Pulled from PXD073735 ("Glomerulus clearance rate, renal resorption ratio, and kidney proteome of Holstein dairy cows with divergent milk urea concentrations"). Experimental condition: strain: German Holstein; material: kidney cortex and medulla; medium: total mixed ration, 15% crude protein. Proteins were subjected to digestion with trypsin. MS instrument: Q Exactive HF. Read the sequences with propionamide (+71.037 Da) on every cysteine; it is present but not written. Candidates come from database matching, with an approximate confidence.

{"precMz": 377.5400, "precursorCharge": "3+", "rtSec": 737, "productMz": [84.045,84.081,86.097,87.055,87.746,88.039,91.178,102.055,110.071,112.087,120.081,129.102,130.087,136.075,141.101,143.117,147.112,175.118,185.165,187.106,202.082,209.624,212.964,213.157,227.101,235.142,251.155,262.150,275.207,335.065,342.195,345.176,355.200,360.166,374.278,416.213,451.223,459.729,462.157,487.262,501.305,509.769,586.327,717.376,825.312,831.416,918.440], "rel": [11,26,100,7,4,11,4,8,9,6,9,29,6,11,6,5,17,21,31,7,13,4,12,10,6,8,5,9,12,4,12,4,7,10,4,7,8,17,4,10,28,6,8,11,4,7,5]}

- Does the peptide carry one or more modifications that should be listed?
  No reportable modification.

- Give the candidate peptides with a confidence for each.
  IVSNTDPEKK, 0.99

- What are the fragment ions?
  147.112 -> y(1); 275.207 -> y(2); 501.305 -> y(4); 251.155 -> y(4)(2+); 717.376 -> y(6); 831.416 -> y(7); 416.213 -> y(7)(2+); 459.729 -> y(8)(2+); 213.157 -> b(2); 129.102 -> y(1)-18; 130.087 -> y(1)-17; 185.165 -> a(2); 187.106 -> int. VS; 202.082 -> int. SN; 227.101 -> int. PE; 84.045 -> imm. E-18; 84.081 -> imm. K-17; 86.097 -> imm. L/I; 87.055 -> imm. N; 88.039 -> imm. D; 102.055 -> imm. E

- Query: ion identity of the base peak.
  m/z 86.097: imm. L/I, the immonium ion of leucine or isoleucine.

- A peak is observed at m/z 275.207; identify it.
  The signal at m/z 275.207 is annotated y(2): the last 2 residues (KK), charge 1+.

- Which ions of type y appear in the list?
  y1, y2, y4, y6, y7 and y8.

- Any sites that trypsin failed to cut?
  After K9; 1 in total.